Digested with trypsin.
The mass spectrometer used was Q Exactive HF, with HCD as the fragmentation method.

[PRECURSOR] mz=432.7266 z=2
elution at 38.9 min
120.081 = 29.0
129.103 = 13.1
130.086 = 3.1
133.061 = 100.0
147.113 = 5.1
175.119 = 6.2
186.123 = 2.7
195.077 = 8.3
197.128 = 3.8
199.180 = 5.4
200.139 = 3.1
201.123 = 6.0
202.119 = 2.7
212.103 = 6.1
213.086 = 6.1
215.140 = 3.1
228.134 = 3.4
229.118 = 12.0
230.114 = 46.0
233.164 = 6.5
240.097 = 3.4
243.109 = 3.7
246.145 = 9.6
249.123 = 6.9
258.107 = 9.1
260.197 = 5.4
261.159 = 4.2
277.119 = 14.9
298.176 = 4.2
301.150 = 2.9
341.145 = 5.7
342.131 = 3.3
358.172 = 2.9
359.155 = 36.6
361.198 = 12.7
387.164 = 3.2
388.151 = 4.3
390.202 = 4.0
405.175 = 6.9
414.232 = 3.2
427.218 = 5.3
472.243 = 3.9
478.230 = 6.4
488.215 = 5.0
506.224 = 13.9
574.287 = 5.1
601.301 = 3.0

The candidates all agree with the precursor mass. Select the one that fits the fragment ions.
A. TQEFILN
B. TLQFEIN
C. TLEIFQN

Option A: TQEFILN. Compare the matched b and y ions: 5 for A, 3 for B and 2 for C.

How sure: 0.98
Peak annotations: 133.06 (y1), 246.15 (y2), 230.11 (b2), 359.16 (b3), 506.22 (b4), 228.13 (y2-H2O), 229.12 (y2-NH3), 212.10 (b2-H2O), 213.09 (b2-NH3), 341.15 (b3-H2O), 342.13 (b3-NH3), 488.22 (b4-H2O), 601.30 (b5-H2O), 202.12 (a2), 478.23 (a4), 233.16 (int. FI-CO), 240.10 (int. QE-H2O), 249.12 (int. EF-CO), 258.11 (int. QE), 261.16 (int. FI), 277.12 (int. EF), 387.16 (int. QEF-H2O), 390.20 (int. EFI), 405.18 (int. QEF), 120.08 (immonium F)